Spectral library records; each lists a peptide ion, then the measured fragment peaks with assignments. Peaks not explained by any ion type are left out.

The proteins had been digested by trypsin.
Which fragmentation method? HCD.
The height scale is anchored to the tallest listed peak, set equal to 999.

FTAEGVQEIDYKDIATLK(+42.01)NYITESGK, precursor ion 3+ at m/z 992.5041
204.135, 190 = y2
221.129, 575 = a2
228.135, 130 = int(VQ)
231.113, 918 = b2-H2O
249.123, 478 = b2
258.108, 419 = int(QE)
285.156, 290 = int(K(+42.01)N)
291.166, 696 = y3
302.152, 606 = b3-H2O
320.160, 128 = b3
357.176, 108 = int(VQE)
359.158, 120 = int(TAEG)
371.192, 112 = int(QEI)
402.198, 166 = y4-H2O
414.198, 183 = int(EGVQ)
420.209, 320 = y4
448.216, 148 = int(K(+42.01)NY)
449.205, 287 = b4
486.222, 112 = int(QEID)
488.215, 109 = b5-H2O
503.250, 146 = y5-H2O
506.223, 140 = b5
521.256, 966 = y5
541.278, 118 = y9 2+
561.301, 114 = int(LK(+42.01)NY)
577.296, 195 = a6
587.283, 260 = b6-H2O
605.292, 250 = b6
634.340, 520 = y6
648.343, 129 = y11 2+
733.353, 209 = b7
748.843, 173 = b13 2+
797.400, 498 = y7
840.920, 164 = b15 2+
862.396, 130 = b8
891.426, 110 = b16 2+
894.422, 112 = y8-NH3
911.445, 999 = y8
943.475, 183 = y25 3+
975.486, 144 = b9
986.498, 231 = p-H2O 3+
1001.016, 115 = y17 2+
1057.562, 235 = y18 2+
1081.555, 984 = y9
1122.083, 239 = y19 2+
1122.579, 377 = y19 2+ isotope
1162.583, 135 = b20-H2O 2+
1177.102, 163 = y20-H2O 2+
1177.590, 431 = y10-NH3
1186.109, 469 = y20 2+
1186.604, 751 = y20 2+ isotope
1194.632, 424 = y10
1235.634, 131 = y21 2+
1255.648, 209 = y22-NH3 2+
1264.162, 462 = y22 2+
1295.686, 731 = y11
1328.691, 252 = y23 2+
1355.691, 134 = y24-NH3 2+
1364.192, 425 = y24 2+
1366.716, 766 = y12
1496.693, 133 = b13
1594.831, 257 = y14
1680.808, 107 = b15
1681.810, 121 = b15 isotope
1722.925, 144 = y15
1886.001, 117 = y16
Conf.: 0.90

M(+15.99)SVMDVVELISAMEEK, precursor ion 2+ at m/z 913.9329
129.102, 128 = y1-H2O
130.086, 63 = y1-NH3
147.112, 146 = y1
201.123, 95 = int(IS)
207.079, 61 = a2
229.119, 124 = int(VE)
235.074, 929 = b2
270.145, 160 = b3-CH4SO
276.155, 93 = y2
316.133, 101 = b3-H2O
318.150, 77 = int(SVM)
334.143, 999 = b3
401.185, 96 = b4-CH4SO
405.198, 83 = y3
465.183, 103 = b4
536.237, 176 = y4
580.211, 313 = b5
607.271, 150 = y5
694.301, 771 = y6
807.389, 140 = y7
920.476, 163 = y8
921.473, 168 = y8 isotope
1049.516, 522 = y9
1148.586, 612 = y10
1247.644, 128 = y11
1362.675, 453 = y12
1493.720, 569 = y13
Conf.: 0.99

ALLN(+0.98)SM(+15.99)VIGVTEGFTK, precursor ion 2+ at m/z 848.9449
120.081, 265 = immonium F
129.102, 181 = y1-H2O
130.086, 77 = y1-NH3
147.113, 113 = y1
157.133, 390 = a2
185.128, 587 = b2
201.123, 76 = int(VT)
229.118, 77 = int(LN(+0.98))
235.075, 76 = int(SM(+15.99))
248.161, 153 = y2
288.120, 46 = int(TEG)
298.211, 144 = b3
395.228, 46 = y3
449.171, 123 = int(N(+0.98)SM(+15.99)V)
452.249, 280 = y4
500.277, 38 = b5
563.283, 73 = y5-H2O
581.292, 154 = y5
682.340, 410 = y6
700.345, 121 = y13 2+
747.881, 38 = y14-H2O 2+
756.882, 645 = y14 2+
781.411, 88 = y7
813.426, 87 = y15 2+
816.944, 72 = p-CH4SO 2+
838.430, 999 = y8
859.453, 44 = b8
951.515, 614 = y9
1050.583, 275 = y10
1197.628, 154 = y11
1284.652, 134 = y12
1335.687, 126 = y13-CH4SO
1399.678, 310 = y13
1512.758, 84 = y14
Conf.: 0.99